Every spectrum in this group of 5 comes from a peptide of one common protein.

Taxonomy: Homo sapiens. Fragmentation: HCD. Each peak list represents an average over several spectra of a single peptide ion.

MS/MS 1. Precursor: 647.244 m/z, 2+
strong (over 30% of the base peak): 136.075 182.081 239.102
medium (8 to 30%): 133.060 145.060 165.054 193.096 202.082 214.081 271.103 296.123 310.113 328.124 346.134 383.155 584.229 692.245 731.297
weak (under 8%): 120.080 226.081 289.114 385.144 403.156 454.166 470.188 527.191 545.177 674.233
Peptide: GSSGGGC[Carbamidomethyl]FGGSSGGY
Certainty: firm, 99%
Identified fragments:
182.081: y1
239.102: y2
136.075: imm(Y)
584.229: y7
296.123: y3
731.297: y8
271.103: b4-H2O
214.081: b3-H2O
383.155: y4
145.060: b2
202.082: internal SGG
328.124: b5-H2O
346.134: b5
692.245: b8-H2O
385.144: b6-H2O
120.080: imm(F)
470.188: y5
403.156: b6
289.114: b4
545.177: b7-H2O

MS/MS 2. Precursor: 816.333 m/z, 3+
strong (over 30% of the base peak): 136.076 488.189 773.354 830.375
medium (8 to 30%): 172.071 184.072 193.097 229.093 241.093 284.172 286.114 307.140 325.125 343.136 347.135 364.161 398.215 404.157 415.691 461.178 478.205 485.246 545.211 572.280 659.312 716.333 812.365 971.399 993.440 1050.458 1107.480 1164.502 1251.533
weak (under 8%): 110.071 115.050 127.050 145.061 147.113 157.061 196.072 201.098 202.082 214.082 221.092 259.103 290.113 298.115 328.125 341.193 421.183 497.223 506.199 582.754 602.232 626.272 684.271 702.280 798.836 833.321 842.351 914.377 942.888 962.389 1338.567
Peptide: GGGGGGYGGGSSGGGSSSGGGYGGGSSSGGHK
Certainty: firm, 99%
Identified fragments:
830.375: y10
136.076: imm(Y)
773.354: y9
488.189: b7-H2O
1164.502: y14
971.399: y25^2+
478.205: a7
325.125: b6-H2O
993.440: y11
1107.480: y13
716.333: y8
1050.458: y12
572.280: y6
1251.533: y15
485.246: y5
398.215: y4
545.211: b8-H2O
193.097: internal GY-CO
229.093: b4
184.072: internal GGS-H2O
812.365: y10-H2O
343.136: b6
415.691: y10^2+
284.172: y2
172.071: b3
286.114: b5
659.312: y7
1338.567: y16
942.888: y24^2+
259.103: internal GGGS
110.071: imm(H)
798.836: y20^2+
962.389: y25-H2O^2+
602.232: b9-H2O
842.351: y21^2+
145.061: internal GS
506.199: b7
201.098: a4
914.377: y23^2+
582.754: y14^2+
115.050: b2
221.092: internal GY
202.082: internal GGS
833.321: b12-H2O
626.272: y15^2+
127.050: internal GS-H2O
147.113: y1
497.223: y11^2+
341.193: y3

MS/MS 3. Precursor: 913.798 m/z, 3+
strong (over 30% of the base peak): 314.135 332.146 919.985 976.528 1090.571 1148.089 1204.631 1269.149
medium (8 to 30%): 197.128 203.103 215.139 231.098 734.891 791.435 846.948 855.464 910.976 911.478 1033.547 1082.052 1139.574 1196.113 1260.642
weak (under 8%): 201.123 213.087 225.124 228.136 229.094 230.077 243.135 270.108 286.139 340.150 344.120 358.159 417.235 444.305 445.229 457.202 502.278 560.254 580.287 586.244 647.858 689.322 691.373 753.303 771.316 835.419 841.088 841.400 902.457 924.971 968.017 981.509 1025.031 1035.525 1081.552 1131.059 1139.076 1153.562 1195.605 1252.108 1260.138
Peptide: TTEIDNNIEQISSYKSEITELRR
Certainty: firm, 99%
Identified fragments:
1148.089: y19^2+
919.985: y15^2+
314.135: b3-H2O
1090.571: y18^2+
1204.631: y20^2+
976.528: y16^2+
1269.149: y21^2+
332.146: b3
1033.547: y17^2+
855.464: y14^2+
203.103: b2
734.891: y12^2+
1260.642: y21-NH3^2+
791.435: y13^2+
911.478: y15-NH3^2+
1082.052: y18-NH3^2+
910.976: y15-H2O^2+
215.139: internal IT
231.098: internal TE
197.128: internal IT-H2O
846.948: y14-NH3^2+
1139.076: y19-H2O^2+
1260.138: y21-H2O^2+
1025.031: y17-NH3^2+
444.305: y3
457.202: internal IDNN
502.278: y8^2+
243.135: internal EI
691.373: y11^2+
771.316: b7-NH3
344.120: internal DNN
230.077: internal DN
213.087: internal TE-H2O
445.229: b4
340.150: internal EID-H2O
647.858: y10^2+
968.017: y16-NH3^2+
225.124: internal EI-H2O
560.254: b5
201.123: internal IS
417.235: a4
228.136: internal NI
229.094: internal NN
358.159: internal EID

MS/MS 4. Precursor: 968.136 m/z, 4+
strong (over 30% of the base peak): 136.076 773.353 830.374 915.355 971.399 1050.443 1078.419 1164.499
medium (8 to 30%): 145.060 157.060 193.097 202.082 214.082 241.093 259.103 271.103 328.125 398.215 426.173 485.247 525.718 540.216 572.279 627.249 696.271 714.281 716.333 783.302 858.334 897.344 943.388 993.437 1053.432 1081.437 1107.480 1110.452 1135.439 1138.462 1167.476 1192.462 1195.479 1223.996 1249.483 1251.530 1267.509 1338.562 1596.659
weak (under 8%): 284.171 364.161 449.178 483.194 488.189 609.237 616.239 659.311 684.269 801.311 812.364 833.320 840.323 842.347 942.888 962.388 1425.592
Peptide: SSGGHGGSSSGGYGGGSSGGGGGGYGGGSSGGGSSSGGGYGGGSSSGGHK
Certainty: firm, 99%
Identified fragments:
136.076: imm(Y)
830.374: y10
915.355: b12
1078.419: b13
1164.499: y14
971.399: y25^2+
773.353: y9
1251.530: y15
1107.480: y13
1135.439: b14
1338.562: y16
1223.996: y32^2+
627.249: b8
993.437: y11
1249.483: b16
426.173: b5
716.333: y8
572.279: y6
485.247: y5
1195.479: y31^2+
1192.462: b15
398.215: y4
157.060: b2-H2O
897.344: b12-H2O
214.082: b3-H2O
540.216: b7
259.103: internal GGGS
943.388: y24^2+ isotope
1081.437: y27^2+
271.103: b4-H2O
858.334: b11
1138.462: y29^2+
1596.659: y20
1267.509: y33^2+
202.082: internal SGG
145.060: internal SG
696.271: b9-H2O
783.302: b10-H2O
714.281: b9
659.311: y7
284.171: y2
942.888: y24^2+
483.194: b6
962.388: y25-H2O^2+
616.239: b16-H2O^2+
842.347: y21^2+
609.237: b8-H2O
840.323: b11-H2O
812.364: y10-H2O
801.311: b10
1425.592: y17
449.178: b12-H2O^2+

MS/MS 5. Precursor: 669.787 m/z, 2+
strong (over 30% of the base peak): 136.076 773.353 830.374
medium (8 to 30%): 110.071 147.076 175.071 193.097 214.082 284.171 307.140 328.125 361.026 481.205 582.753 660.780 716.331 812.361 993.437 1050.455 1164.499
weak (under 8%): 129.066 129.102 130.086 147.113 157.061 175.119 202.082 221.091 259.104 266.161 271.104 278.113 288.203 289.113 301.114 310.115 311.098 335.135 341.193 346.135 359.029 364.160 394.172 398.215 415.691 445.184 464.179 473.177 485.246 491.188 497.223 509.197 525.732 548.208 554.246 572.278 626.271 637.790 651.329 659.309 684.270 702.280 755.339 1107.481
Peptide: SSGGGYGGGSSSGGHK
Certainty: firm, 99%
Identified fragments:
830.374: y10
773.353: y9
136.076: imm(Y)
110.071: imm(H)
993.437: y11
716.331: y8
582.753: y14^2+
481.205: a6
1050.455: y12
812.361: y10-H2O
328.125: b5-H2O
214.082: b3-H2O
660.780: p-H2O^2+
175.071: b2
284.171: y2
147.076: a2
193.097: internal GY-CO
1164.499: y14
147.113: y1
497.223: y11^2+
157.061: b2-H2O
659.309: y7
398.215: y4
572.278: y6
485.246: y5
554.246: y13^2+
346.135: b5
415.691: y10^2+
491.188: b6-H2O
1107.481: y13
626.271: y15^2+
130.086: y1-NH3
259.104: internal SGGG
289.113: b4
525.732: y12^2+
129.102: y1-H2O
341.193: y3
335.135: internal GGGY
271.104: b4-H2O
221.091: internal GY
266.161: y2-H2O
202.082: internal SGG
509.197: b6
278.113: internal GGY
755.339: y9-H2O
548.208: b7-H2O

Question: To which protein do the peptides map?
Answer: Keratin, type I cytoskeletal 10 (KRT10, P13645).

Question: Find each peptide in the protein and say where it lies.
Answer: GSSGGGCFGGSSGGY (60-74), TTEIDNNIEQISSYKSEITELRR (348-370), SSGGHGGSSSGGYGGGSSGGGGGGYGGGSSGGGSSSGGGYGGGSSSGGHK (518-567), GGGGGGYGGGSSGGGSSSGGGYGGGSSSGGHK (536-567), SSGGGYGGGSSSGGHK (552-567).

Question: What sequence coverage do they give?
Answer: Sequence coverage: 88/584 residues, 15%.